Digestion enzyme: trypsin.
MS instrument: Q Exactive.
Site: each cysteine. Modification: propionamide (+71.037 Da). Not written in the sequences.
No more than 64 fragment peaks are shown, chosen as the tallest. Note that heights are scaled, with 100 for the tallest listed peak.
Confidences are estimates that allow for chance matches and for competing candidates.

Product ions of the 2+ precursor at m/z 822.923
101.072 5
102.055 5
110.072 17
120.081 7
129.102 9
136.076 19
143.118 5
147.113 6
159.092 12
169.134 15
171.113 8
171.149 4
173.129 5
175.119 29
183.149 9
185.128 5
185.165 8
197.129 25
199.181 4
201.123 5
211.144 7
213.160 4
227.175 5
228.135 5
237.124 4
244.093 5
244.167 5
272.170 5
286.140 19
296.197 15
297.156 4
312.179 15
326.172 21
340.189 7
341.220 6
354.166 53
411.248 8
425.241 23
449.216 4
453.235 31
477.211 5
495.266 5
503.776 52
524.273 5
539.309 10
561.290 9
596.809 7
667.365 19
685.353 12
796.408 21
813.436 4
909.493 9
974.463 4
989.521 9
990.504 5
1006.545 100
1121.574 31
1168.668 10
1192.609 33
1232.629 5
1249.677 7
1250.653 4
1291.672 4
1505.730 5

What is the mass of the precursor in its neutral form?
The expression (m/z − 1.00728) × 2 evaluates to 1643.831 Da.

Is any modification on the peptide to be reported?
The answer is yes: cyclisation to pyroglutamate on the N-terminus.

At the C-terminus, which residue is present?
Arginine (R)

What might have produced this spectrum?
[Gln->pyro-Glu]-QEIVADPLEQQVHR
Probability: 99%

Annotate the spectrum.
175.119 is y1, 312.179 is y2, 411.248 is y3, 539.309 is y4, 667.365 is y5, 796.408 is y6, 909.493 is y7, 1006.545 is y8, 503.776 is y8^2, 1121.574 is y9, 561.290 is y9^2, 1192.609 is y10, 596.809 is y10^2, 1291.672 is y11, 354.166 is b3, 453.235 is b4, 524.273 is b5, 989.521 is y8-NH3, 495.266 is y8-NH3^2, 326.172 is a3, 425.241 is a4, 143.118 is int. VA-CO, 171.113 is int. VA, 183.149 is int. PL-CO, 185.165 is int. IV-CO, 211.144 is int. PL, 213.160 is int. IV, 228.135 is int. QV, 286.140 is int. VAD, 340.189 is int. PLE, 101.072 is imm. Q, 102.055 is imm. E, 110.072 is imm. H

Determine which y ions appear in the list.
y1, y2, y3, y4, y5, y6, y7, y8, y9, y10 and y11.

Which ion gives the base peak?
The ion y8 accounts for m/z 1006.545: the last 8 residues (PLEQQVHR), charge 1+.

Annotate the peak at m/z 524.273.
mz=524.273; ion=b5; description=the first 5 residues (QEIVA), charge 1+